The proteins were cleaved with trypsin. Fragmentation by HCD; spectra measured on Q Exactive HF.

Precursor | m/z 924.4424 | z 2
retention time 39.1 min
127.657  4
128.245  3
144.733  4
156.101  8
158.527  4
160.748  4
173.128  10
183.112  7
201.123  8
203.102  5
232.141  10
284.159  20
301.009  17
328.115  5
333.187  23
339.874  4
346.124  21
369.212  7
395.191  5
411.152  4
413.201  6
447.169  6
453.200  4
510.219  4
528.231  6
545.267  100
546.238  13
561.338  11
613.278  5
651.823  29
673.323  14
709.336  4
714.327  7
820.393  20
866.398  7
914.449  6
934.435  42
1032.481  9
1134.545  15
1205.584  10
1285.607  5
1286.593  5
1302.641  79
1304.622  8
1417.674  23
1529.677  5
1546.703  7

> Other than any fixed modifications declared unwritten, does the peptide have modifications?
Yes. The peptide carries the following: lactylation on K8.

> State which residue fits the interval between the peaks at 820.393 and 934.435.
A difference of 114.042 is observed; it matches asparagine (N), residue mass 114.043.

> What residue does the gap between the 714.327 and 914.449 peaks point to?
Delta = 200.122; match: lysine (K) with lactylation (residue mass 200.116).

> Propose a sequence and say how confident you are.
VTTEDPAK(+72.02)NFQPDTGR
Conf.: probable, 90%

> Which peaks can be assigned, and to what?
[(173.128, "a2"), (183.112, "b2-H2O"), (201.123, "b2"), (203.102, "int. TT"), (232.141, "y2"), (284.159, "b3-H2O"), (328.115, "int. TED-H2O"), (333.187, "y3"), (346.124, "int. TED"), (369.212, "int. PAK(+72.02)"), (413.201, "b4-H2O"), (447.169, "int. TTED"), (528.231, "b5-H2O"), (545.267, "y5"), (546.238, "b5"), (651.823, "y11++"), (673.323, "y6"), (709.336, "y12++"), (714.327, "b7"), (820.393, "y7"), (866.398, "y15-NH3++"), (914.449, "b8"), (934.435, "y8"), (1134.545, "y9"), (1205.584, "y10"), (1285.607, "b11-H2O"), (1286.593, "b11-NH3"), (1302.641, "y11"), (1417.674, "y12"), (1529.677, "y13-NH3"), (1546.703, "y13")]

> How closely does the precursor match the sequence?
The error is +0.3 ppm relative to the theoretical m/z of 924.4421.

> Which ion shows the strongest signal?
mz=545.267; ion=y5; description=the last 5 residues (PDTGR), charge 1+